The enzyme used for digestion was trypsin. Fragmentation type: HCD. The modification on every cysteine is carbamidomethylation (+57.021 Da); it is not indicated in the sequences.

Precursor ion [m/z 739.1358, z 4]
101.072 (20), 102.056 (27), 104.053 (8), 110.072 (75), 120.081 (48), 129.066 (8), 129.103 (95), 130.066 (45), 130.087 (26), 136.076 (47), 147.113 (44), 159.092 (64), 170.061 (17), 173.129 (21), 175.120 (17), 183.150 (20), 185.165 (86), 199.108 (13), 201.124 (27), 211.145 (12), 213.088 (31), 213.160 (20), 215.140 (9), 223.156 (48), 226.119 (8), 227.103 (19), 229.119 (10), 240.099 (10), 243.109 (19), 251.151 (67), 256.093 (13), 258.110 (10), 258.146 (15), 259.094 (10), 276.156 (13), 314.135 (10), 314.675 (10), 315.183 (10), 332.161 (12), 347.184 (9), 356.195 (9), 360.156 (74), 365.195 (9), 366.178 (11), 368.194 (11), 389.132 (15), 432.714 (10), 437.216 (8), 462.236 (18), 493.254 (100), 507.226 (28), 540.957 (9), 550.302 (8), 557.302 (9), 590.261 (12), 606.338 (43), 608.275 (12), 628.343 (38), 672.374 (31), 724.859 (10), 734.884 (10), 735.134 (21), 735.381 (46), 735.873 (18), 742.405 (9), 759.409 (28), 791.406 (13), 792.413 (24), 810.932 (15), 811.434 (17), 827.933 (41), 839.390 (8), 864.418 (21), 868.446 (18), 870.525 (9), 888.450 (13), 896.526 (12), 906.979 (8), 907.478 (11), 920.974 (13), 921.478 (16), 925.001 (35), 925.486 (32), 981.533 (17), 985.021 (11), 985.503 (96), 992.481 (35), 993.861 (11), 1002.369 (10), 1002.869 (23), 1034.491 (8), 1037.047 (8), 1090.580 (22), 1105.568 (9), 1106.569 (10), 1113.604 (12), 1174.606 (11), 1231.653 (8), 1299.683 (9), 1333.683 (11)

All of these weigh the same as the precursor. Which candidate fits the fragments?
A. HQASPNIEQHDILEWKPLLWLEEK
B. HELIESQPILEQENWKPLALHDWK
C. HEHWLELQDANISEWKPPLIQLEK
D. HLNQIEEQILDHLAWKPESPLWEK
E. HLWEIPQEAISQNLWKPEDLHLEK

Result: D, HLNQIEEQILDHLAWKPESPLWEK. Matched b and y ions per candidate: 2 for A, 1 for B, 2 for C, 32 for D and 4 for E.

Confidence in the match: secure, 99%
Annotation: 101.072 is immonium Q; 102.056 is immonium E; 110.072 is immonium H; 129.103 is y1-H2O; 130.087 is y1-NH3; 147.113 is y1; 159.092 is immonium W; 183.150 is internal PL-CO; 199.108 is internal PE-CO; 201.124 is internal LD-CO; 211.145 is internal PL; 223.156 is a2; 227.103 is internal PE; 229.119 is internal LD; 240.099 is internal EQ-H2O; 243.109 is internal NQ; 251.151 is b2; 258.110 is internal EQ; 258.146 is y2-H2O; 259.094 is internal EE; 276.156 is y2; 314.135 is internal PES; 315.183 is internal WK; 347.184 is b3-H2O; 356.195 is internal LNQ; 365.195 is b3; 366.178 is internal LDH; 368.194 is b6^2; 432.714 is b7^2; 437.216 is internal DHLA; 462.236 is y3; 493.254 is b4; 540.957 is y13^3; 557.302 is y9^2; 606.338 is b5; 672.374 is y5; 734.884 is prec-NH3^4; 735.134 is prec-NH3^4 13C; 735.381 is b6; 735.873 is b12^2; 742.405 is y12^2; 759.409 is y6; 792.413 is b13^2; 810.932 is y13^2; 811.434 is y13^2 13C; 827.933 is b14^2; 864.418 is b7; 868.446 is y14^2; 888.450 is y7; 920.974 is b15^2; 921.478 is b15^2 13C; 981.533 is y16^2; 985.021 is b16^2; 985.503 is y8; 992.481 is b8; 1037.047 is y17-NH3^2; 1105.568 is b9; 1106.569 is b9 13C; 1113.604 is y9; 1174.606 is y19^2; 1299.683 is y10; 1333.683 is b11